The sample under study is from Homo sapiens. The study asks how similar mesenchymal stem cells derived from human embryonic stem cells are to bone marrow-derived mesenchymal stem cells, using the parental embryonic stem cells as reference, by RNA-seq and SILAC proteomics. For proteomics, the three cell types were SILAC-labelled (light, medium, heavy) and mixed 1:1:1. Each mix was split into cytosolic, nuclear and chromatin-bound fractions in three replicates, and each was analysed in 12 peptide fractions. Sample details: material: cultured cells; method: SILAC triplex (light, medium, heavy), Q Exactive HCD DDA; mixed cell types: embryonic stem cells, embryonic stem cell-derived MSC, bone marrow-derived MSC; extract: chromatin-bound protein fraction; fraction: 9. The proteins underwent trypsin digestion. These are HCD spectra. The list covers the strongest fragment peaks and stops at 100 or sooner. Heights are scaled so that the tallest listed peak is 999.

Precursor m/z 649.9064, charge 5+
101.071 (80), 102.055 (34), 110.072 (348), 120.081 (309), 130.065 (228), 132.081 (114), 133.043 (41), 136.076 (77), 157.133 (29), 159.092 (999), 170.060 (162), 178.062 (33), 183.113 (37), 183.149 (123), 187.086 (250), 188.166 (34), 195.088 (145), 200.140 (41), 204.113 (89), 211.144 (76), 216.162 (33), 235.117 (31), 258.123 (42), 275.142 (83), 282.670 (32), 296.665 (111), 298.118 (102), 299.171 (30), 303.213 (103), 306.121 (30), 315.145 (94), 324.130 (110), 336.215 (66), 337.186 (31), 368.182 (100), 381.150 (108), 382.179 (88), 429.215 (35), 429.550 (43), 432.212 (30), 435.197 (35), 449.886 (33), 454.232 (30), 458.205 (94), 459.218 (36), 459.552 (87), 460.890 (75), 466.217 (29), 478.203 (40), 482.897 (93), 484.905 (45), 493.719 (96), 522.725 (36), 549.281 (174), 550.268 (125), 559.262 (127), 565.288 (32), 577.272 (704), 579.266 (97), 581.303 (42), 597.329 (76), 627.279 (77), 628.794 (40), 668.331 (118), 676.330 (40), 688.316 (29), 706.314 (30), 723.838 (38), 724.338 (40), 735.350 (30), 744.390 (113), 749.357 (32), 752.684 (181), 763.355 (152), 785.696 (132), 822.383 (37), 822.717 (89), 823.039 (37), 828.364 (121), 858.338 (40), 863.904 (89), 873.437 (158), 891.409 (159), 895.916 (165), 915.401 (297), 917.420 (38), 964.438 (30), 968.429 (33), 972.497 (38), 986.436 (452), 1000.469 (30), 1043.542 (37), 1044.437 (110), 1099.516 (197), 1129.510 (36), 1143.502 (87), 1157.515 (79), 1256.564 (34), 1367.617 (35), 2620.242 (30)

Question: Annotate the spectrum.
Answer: y2 (303.21) | y4 (581.30) | y5 (668.33) | y6 (828.36) | y7 (915.40) | y7++ (458.21) | y8 (986.44) | y8++ (493.72) | y9 (1099.52) | y9++ (550.27) | y15++ (895.92) | y16++ (964.44) | y19+++ (752.68) | y20+++ (785.70) | b2 (195.09) | b3 (324.13) | b4 (381.15) | b5 (478.20) | b6 (577.27) | b7 (763.36) | b7++ (382.18) | b8 (891.41) | y8-H2O (968.43) | b3-H2O (306.12) | b6-H2O (559.26) | a6 (549.28) | internal HP (235.12) | internal AW (258.12) | internal QVA (299.17) | internal WQ (315.15) | internal YDR (435.20) | internal AWAH (466.22) | Imm-Q (101.07) | Imm-E (102.06) | Imm-H (110.07) | Imm-C(cam) (133.04) | Imm-Y (136.08) | Imm-W (159.09)

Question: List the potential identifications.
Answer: GHEGPVWQVAWAHPM[+15.9949]YGNILASC[+57.0215]SYDRK
Chance of being right: 99%
Close rivals: none

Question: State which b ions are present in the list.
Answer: b2, b3, b4, b5, b6, b7 and b8.